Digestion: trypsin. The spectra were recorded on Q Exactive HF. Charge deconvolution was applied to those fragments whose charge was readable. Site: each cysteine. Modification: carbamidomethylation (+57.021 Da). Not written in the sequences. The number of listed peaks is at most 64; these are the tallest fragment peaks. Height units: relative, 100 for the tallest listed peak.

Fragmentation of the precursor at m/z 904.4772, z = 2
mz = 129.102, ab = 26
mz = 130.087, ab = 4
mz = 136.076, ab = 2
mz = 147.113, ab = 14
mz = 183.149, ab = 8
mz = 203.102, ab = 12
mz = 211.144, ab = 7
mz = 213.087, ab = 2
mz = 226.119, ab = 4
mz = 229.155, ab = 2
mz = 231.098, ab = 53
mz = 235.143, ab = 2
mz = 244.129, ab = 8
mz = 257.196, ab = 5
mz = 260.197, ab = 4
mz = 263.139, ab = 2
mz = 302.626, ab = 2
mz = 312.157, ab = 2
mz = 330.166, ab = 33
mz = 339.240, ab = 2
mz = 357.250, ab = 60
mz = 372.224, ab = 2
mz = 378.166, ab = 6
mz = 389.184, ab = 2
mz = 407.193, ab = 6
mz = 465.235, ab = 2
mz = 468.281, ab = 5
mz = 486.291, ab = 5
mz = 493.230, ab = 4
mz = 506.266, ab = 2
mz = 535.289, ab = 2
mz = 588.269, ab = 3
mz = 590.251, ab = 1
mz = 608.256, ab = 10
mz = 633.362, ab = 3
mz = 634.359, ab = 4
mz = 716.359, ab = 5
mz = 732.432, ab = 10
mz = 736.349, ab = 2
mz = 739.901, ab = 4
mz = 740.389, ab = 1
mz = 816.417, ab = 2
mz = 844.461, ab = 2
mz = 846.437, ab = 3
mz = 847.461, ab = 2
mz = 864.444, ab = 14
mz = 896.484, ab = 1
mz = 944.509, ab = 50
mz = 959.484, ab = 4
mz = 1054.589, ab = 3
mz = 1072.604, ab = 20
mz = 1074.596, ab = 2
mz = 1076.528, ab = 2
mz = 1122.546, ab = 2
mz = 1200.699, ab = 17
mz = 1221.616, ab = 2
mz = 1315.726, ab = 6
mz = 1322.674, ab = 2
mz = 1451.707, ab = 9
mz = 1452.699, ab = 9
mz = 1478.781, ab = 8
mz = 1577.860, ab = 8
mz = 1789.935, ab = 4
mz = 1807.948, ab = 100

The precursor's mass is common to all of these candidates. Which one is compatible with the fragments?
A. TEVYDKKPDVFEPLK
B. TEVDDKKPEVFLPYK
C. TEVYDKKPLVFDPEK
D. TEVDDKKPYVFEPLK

A, namely TEVYDKKPDVFEPLK. The b and y ion matches total 23 for A, 7 for B, 16 for C and 15 for D.

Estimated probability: 99%
Assigned peaks:
y1 147.113
y2 260.197
y3 357.250
y4 486.291
y5 633.362
y6 732.432
y7 847.461
y8 944.509
y9 1072.604
y10 1200.699
y11 1315.726
y12 1478.781
y12 2+ 739.901
y13 1577.860
b2 231.098
b3 330.166
b4 493.230
b5 608.256
b6 736.349
b7 864.444
b9 1076.528
b11 1322.674
b12 1451.707
y1-H2O 129.102
y1-NH3 130.087
y3-H2O 339.240
y4-H2O 468.281
y9-H2O 1054.589
b2-H2O 213.087
b3-H2O 312.157
b5-H2O 590.251
b7-H2O 846.437
a2 203.102
a4 465.235
precursor 1807.948
internal-PL-CO 183.149
internal-PL 211.144
internal-VY-CO 235.143
internal-DK 244.129
internal-KK 257.196
internal-VY 263.139
internal-DKK 372.224
internal-VYD 378.166
internal-YDK 407.193
internal-YDKK 535.289
internal-PDVFE 588.269
imm. Y 136.076
b12 isotope 1452.699